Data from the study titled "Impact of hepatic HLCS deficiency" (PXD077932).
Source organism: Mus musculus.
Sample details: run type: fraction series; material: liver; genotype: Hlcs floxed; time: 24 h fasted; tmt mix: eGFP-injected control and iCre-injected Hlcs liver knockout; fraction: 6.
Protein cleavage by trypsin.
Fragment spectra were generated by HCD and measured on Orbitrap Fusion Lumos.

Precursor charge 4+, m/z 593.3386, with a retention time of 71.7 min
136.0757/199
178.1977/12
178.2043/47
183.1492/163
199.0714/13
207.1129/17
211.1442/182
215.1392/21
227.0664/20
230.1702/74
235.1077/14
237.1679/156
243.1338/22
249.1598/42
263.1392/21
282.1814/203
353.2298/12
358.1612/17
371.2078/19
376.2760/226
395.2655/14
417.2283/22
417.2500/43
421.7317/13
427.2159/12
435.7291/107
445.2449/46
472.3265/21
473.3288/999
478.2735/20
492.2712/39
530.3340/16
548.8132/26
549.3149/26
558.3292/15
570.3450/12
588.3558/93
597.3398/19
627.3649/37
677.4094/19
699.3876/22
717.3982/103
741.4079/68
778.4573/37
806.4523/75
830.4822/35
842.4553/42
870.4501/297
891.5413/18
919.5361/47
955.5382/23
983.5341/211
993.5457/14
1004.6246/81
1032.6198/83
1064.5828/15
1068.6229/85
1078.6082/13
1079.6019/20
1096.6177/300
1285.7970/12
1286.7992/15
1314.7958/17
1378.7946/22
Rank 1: M[Oxidation]LRPLNELLPLAYIEDPK[TMT6plex], probability 99%
PTMs: oxidation on M1 and a TMT 6/10/11-plex tag on K18; Matched intensity: 90%; Backbone bonds with an ion: 14 of 17; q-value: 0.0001; Source protein: Murinoglobulin-1 (Mug1, P28665); Protein positions: 154-171; Species: Mus musculus; Measured neutral mass: 2369.325 Da
Interpreted peaks:
Y immonium: 136.0757
int. PL-CO: 183.1492
int. AY-CO: 207.1129
int. PL: 211.1442
int. EL-CO: 215.1392
cleaved tag: 230.1702
int. AY: 235.1077
y(2)++: 237.1679
int. EL: 243.1338
int. PLA: 282.1814
b(3)-CH4SO+: 353.2298
int. IED: 358.1612
b(6)++: 371.2078
y(1)+: 376.2760
int. LPLA: 395.2655
b(3)+: 417.2283
b(7)-NH3++: 427.2159
b(7)++: 435.7291
int. PLAY: 445.2449
y(2)+: 473.3288
b(8)++: 492.2712
b(9)++: 548.8132
b(9)++ M+1: 549.3149
int. PLAYI: 558.3292
y(3)-H2O+: 570.3450
y(3)+: 588.3558
b(10)++: 597.3398
b(5)+: 627.3649
b(6)-CH4SO+: 677.4094
y(4)-H2O+: 699.3876
y(4)+: 717.3982
b(6)+: 741.4079
b(7)-CH4SO+: 806.4523
y(5)+: 830.4822
a(7)+: 842.4553
b(7)+: 870.4501
b(8)-CH4SO+: 919.5361
a(8)+: 955.5382
b(8)+: 983.5341
y(6)+: 993.5457
b(9)-CH4SO+: 1032.6198
y(7)+: 1064.5828
a(9)+: 1068.6229
b(9)-H2O+: 1078.6082
b(9)-NH3+: 1079.6019
b(9)+: 1096.6177